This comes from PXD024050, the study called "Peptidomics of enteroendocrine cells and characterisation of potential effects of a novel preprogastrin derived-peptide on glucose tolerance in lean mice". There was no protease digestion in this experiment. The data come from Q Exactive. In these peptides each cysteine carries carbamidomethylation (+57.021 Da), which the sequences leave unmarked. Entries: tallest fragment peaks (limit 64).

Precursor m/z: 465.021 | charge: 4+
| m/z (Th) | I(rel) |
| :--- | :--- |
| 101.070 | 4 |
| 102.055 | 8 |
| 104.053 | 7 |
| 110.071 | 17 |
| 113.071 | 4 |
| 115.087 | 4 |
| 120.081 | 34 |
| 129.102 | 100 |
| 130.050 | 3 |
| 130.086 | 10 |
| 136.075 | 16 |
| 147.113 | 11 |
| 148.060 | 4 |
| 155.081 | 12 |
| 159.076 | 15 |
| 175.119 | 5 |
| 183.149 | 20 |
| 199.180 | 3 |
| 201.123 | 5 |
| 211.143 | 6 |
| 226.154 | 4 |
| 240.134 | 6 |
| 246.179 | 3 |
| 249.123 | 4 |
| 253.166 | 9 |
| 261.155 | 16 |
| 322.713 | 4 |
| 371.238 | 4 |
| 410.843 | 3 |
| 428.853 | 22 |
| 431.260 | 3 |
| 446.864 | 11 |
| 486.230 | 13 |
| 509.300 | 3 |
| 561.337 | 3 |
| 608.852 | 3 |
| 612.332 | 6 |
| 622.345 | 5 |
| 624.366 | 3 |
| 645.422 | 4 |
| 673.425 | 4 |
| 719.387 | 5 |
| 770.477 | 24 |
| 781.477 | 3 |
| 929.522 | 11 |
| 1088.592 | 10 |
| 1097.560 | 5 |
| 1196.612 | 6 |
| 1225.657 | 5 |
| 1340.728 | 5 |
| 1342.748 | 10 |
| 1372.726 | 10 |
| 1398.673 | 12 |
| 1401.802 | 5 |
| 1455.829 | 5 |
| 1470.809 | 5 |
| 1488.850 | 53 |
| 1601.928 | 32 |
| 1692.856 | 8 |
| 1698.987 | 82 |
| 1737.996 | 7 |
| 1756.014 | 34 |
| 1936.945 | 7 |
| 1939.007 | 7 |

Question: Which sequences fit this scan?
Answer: TGPLSGKKFGNPGEKLVK (high)

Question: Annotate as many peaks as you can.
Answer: 147.11 = y1; 246.18 = y2; 673.43 = y6; 770.48 = y7; 1088.59 = y10; 608.85 = y11 2+; 1401.80 = y13; 1488.85 = y14; 1601.93 = y15; 1698.99 = y16; 1756.01 = y17; 159.08 = b2; 129.10 = y1-H2O; 130.09 = y1-NH3; 1738.00 = y17-H2O; 612.33 = b13-H2O 2+; 155.08 = GP internal; 183.15 = PL-CO internal; 201.12 = LS internal; 211.14 = PL internal; 624.37 = PGEKLV internal; 102.06 = imm E; 120.08 = imm F

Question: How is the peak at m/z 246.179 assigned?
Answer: The m/z 246.179 peak is y2, meaning the last 2 residues (VK), charge 1+.